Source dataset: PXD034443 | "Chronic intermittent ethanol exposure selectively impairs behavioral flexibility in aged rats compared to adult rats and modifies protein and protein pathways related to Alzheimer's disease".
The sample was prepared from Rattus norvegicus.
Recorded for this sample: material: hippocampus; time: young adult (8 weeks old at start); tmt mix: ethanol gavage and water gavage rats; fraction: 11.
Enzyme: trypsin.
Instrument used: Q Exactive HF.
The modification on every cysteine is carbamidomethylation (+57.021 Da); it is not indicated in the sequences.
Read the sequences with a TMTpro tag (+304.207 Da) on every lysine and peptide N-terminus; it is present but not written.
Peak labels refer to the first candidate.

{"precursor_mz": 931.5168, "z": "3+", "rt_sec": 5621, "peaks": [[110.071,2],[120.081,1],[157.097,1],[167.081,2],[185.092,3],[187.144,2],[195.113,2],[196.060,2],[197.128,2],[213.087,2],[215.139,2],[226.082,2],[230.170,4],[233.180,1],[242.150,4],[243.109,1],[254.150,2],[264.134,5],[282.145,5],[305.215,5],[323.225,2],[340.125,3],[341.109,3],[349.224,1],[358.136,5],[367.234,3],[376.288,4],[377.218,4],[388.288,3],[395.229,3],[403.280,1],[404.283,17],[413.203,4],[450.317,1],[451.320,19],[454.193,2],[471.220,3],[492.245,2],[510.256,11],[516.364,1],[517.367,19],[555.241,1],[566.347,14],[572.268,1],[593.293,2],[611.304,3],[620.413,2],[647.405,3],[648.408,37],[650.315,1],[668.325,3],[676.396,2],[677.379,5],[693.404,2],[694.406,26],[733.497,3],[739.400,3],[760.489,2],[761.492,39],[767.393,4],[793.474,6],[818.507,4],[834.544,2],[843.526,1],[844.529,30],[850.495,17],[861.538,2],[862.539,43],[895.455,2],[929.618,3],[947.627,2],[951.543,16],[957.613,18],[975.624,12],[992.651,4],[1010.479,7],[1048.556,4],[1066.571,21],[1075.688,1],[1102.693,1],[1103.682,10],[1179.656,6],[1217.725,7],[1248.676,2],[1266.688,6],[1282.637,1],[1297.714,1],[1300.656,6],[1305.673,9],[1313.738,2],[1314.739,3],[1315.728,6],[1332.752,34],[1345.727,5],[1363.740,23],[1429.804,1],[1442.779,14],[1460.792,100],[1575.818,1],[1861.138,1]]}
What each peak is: 1460.792 y11 | 862.539 b5 | 761.492 b4 | 648.408 b3 | 1332.752 b9 | 844.529 b5-H2O | 694.406 y3 | 1363.740 y10 | 1066.571 y7 | 517.367 b2 | 451.320 y1 | 957.613 b6-H2O | 850.495 y5 | 404.283 b1 | 951.543 y6 | 566.347 y2 | 1442.779 y11-H2O | 975.624 b6 | 510.256 internal PPSLD | 1103.682 b7 | 1217.725 b8 | 793.474 y4 | 1179.656 y8 | 1315.728 b9-NH3 | 1266.688 y9 | 282.145 internal PPS | 1345.727 y10-H2O | 358.136 internal QND | 305.215 intact tag | 677.379 y3-NH3 | 264.134 internal PPS-H2O | 413.203 internal PSLD | 376.288 a1 | 242.150 internal LQ | 1048.556 y7-H2O | 1314.739 b9-H2O | 185.092 internal PS | 733.497 a4 | 395.229 internal PPSL | 471.220 internal LQND | 611.304 internal PPSLDT | 197.128 internal LT-H2O | 620.413 a3 | 187.144 internal LT-CO | 215.139 internal LT | 947.627 a6 | 834.544 a5 | 167.081 internal PS-H2O | 676.396 y3-H2O | 195.113 internal PP | 213.087 internal DP | 1248.676 y9-H2O | 243.109 internal QN | 1429.804 b10 | 1575.818 y12 | 1075.688 a7 | 157.097 internal GV
Candidates:
1. VLMLTLQNDPPSLDTGVQDK | very high, 99%
Calculated monoisotopic mass: 2791.5287 Da
Explained intensity: 86%
Bonds covered: 19 of 19
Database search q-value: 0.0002
Protein: Serine/threonine-protein kinase OSR1 (Oxsr1, A0A8I5ZNK2)
Residues: 235-254
Protein's organism: Rattus norvegicus
Stretches of unproven order: none